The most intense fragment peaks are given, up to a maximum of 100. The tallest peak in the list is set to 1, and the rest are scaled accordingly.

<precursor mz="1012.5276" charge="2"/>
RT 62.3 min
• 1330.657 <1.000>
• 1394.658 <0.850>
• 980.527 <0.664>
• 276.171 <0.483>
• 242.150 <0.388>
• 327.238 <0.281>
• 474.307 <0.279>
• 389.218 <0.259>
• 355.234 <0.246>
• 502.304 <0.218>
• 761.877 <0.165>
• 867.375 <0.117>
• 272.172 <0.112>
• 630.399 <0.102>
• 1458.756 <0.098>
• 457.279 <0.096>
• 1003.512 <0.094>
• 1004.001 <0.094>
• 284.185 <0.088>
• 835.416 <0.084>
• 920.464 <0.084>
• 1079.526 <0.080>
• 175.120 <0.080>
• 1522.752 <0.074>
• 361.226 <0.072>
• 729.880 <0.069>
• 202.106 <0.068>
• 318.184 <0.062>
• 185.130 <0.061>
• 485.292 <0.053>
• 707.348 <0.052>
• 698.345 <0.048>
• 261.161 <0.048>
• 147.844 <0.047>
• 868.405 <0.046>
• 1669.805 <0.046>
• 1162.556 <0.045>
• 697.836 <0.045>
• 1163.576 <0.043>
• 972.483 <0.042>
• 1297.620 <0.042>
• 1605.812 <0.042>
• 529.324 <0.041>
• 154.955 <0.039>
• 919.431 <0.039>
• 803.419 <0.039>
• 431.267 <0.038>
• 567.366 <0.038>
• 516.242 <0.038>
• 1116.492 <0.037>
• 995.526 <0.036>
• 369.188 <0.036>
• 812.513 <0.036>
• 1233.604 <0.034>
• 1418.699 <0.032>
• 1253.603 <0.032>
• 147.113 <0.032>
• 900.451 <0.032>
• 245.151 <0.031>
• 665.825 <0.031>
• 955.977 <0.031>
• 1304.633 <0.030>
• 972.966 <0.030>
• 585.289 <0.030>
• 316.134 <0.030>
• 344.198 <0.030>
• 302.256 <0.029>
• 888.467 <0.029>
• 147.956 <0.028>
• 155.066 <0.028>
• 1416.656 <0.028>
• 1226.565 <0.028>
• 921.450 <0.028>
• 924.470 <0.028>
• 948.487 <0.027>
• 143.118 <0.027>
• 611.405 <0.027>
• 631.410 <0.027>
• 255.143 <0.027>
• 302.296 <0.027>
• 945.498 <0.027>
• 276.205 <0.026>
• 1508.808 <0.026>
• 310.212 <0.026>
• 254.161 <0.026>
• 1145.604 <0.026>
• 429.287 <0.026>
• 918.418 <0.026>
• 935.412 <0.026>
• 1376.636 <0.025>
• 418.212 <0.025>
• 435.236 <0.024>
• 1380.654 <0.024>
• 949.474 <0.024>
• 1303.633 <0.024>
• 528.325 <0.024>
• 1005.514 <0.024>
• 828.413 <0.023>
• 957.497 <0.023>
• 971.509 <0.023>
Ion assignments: 175.120 -> y1 | 185.130 -> b2 | 242.150 -> b3 | 254.161 -> y2-H2O | 255.143 -> y2-NH3 | 272.172 -> y2 | 316.134 -> int. PAM[Oxidation] | 318.184 -> int. GLF | 327.238 -> a4 | 355.234 -> b4 | 389.218 -> int. AGLF | 418.212 -> y3-NH3 | 435.236 -> y3 | 474.307 -> a5 | 502.304 -> b5 | 630.399 -> b6 | 697.836 -> y13++ | 707.348 -> y7 | 729.880 -> y14-CH4SO++ | 761.877 -> y14++ | 803.419 -> y15-CH4SO++ | 835.416 -> y15++ | 867.375 -> y8 | 888.467 -> y17-CH4SO++ | 920.464 -> y17++ | 955.977 -> y18++ | 980.527 -> parent-CH4SO++ | 1003.512 -> parent-H2O++ | 1079.526 -> y10 | 1226.565 -> y11 | 1233.604 -> y12-CH4SO | 1330.657 -> y13-CH4SO | 1376.636 -> y13-H2O | 1394.658 -> y13 | 1458.756 -> y14-CH4SO | 1522.752 -> y14 | 1605.812 -> y15-CH4SO | 1669.805 -> y15
Assignment: LAGLFKPAM[Oxidation]VIC[Carbamidomethyl]GGSAYPR
Conf.: 0.99
Competing matches: none found
Modified residues: oxidation on M9 and carbamidomethylation on C12
Monoisotopic mass: 2023.0383 Da
Error: +1.1 ppm
Bonds covered: 13 of 18
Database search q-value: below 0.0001
From protein: Serine hydroxymethyltransferase (SHMT2, D8LFD6)
Species: Ectocarpus siliculosus
Order taken from the database: P7-A8, V10-I11, G13-A16

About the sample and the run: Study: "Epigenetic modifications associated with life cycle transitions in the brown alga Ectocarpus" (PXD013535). Species of origin: Ectocarpus siliculosus. Sample details: strain: Ec32; material: histones from isolated nuclei; extract: acid-extracted histones, SDS-PAGE gel band, protease digest. Peptides were generated by digestion with trypsin. Note that the data were acquired on Q Exactive HF-X with HCD fragmentation.